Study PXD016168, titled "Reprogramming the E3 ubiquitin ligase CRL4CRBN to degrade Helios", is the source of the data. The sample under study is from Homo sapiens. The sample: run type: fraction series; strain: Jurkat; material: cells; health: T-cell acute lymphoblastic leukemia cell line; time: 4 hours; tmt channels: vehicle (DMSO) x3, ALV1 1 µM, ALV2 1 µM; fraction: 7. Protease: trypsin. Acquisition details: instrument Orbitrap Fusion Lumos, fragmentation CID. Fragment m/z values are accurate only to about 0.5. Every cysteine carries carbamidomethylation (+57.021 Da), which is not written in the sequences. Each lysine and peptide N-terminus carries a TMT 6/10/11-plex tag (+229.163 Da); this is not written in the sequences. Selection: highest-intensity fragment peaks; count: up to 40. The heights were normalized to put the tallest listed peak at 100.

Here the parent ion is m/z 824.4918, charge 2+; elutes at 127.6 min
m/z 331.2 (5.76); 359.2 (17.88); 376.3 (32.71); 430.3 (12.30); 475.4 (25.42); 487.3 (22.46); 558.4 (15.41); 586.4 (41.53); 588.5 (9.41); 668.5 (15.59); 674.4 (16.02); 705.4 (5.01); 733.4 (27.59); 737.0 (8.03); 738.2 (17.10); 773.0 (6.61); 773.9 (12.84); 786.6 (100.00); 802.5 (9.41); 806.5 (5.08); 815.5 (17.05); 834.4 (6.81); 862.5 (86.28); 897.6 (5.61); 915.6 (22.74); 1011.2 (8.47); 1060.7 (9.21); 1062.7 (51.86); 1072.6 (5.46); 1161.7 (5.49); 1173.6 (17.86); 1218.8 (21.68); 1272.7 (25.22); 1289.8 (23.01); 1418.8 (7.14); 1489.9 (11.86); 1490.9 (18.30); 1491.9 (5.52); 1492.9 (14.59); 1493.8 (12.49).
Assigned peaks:
376.3: y1
475.4: y2
588.5: y3
786.6: y5
915.6: y6
1062.7: y7
1161.7: y8
1218.8: y9
1289.8: y10
359.2: b1
430.3: b2
487.3: b3
586.4: b4
733.4: b5
862.5: b6
1060.7: b8
1173.6: b9
1272.7: b10
897.6: y6-H2O
331.2: a1
558.4: a4
705.4: a5
834.4: a6
815.5: p-H2O^2
Sequence: Q(deam)AGVFEPTIVK - near certain, 99%
PTMs: deamidation on Q1
Elemental formula: C71[13C]8H128N14[15N]2O21
Mass error: +2.5 ppm
Cleavages seen: 9 of 10
From protein: T-complex protein 1 subunit alpha (TCP1, P17987)
Measured neutral mass: 1646.969 Da